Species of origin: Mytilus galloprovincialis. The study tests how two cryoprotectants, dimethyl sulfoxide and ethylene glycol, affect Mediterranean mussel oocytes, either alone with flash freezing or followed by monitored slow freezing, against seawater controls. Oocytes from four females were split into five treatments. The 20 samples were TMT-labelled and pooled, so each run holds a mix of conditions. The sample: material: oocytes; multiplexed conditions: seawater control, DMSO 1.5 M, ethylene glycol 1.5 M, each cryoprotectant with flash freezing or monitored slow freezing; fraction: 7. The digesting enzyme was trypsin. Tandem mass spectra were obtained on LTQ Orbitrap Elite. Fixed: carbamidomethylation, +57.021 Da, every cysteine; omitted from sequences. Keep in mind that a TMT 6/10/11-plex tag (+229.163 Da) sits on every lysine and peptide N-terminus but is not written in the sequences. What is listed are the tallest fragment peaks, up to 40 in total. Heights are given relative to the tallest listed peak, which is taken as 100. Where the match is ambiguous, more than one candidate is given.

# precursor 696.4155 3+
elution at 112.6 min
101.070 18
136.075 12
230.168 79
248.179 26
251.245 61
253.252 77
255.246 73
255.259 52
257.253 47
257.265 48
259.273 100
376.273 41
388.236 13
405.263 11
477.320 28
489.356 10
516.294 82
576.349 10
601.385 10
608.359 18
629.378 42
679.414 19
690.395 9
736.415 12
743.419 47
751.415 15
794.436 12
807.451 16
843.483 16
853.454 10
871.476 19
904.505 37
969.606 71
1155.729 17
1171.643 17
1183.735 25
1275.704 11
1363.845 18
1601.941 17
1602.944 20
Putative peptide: GKLPDLTPAQMTK
Est. probability: 99%
Molecular formula: C85[13C]12H166N19[15N]3O25S
Theoretical neutral mass: 2086.2429 Da
Precursor mass error: -8.7 ppm
Precursor neutral mass: 2086.225 Da
Residues the ladder does not order: G1-D5, L6-T7
Fragment assignments: 101.07: imm. Q, 230.17: whole tag, 376.27: y1+, 477.32: y2+, 608.36: y3+, 736.42: y4+, 807.45: y5+, 904.51: y6+, 969.61: b5+, 1183.74: b7+